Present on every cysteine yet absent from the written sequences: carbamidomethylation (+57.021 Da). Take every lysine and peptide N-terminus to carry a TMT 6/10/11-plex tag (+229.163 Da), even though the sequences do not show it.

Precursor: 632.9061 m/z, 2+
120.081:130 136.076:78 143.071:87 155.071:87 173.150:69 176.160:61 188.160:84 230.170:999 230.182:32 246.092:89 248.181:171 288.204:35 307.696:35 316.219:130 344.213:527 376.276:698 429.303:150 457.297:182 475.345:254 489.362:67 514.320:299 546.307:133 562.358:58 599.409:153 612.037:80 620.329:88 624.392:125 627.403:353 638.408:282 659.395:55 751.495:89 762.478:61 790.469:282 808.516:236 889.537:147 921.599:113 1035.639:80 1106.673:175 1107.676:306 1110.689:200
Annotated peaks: [(376.28, "y_1"), (475.35, "y_2"), (638.41, "y_3"), (751.50, "y_4"), (808.52, "y_5"), (921.60, "y_6"), (344.21, "b_1"), (457.30, "b_2"), (514.32, "b_3"), (627.40, "b_4"), (790.47, "b_5"), (889.54, "b_6"), (316.22, "a_1"), (429.30, "a_2"), (599.41, "a_4"), (762.48, "a_5"), (624.39, "prec-NH3^2"), (136.08, "imm. Y"), (230.17, "tag ion")]
Candidate: NLGLYVK
Confidence in the match: 99%
Modifications: only the fixed ones
Formula: C54[13C]8H103N11[15N]2O14
Calculated monoisotopic mass: 1263.7957 Da
Mass error: +1.6 ppm
Share of listed intensity explained: 71%
Cleavages seen: 6 of 6
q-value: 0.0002
Protein: Neutral alpha-glucosidase AB (GANAB, Q14697)
Observed mass: 1263.798 Da
Order taken from the database: none

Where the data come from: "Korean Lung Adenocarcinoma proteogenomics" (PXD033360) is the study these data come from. Taxon: Homo sapiens. Experimental condition: material: lung tissue; clinical group: never-smoker lung adenocarcinoma without EGFR or ALK alteration; extract: tryptic peptides, high-pH reversed-phase fraction, global proteome; fraction: 13. Proteins were subjected to digestion with trypsin. The instrument was Q Exactive, and the fragmentation method was HCD.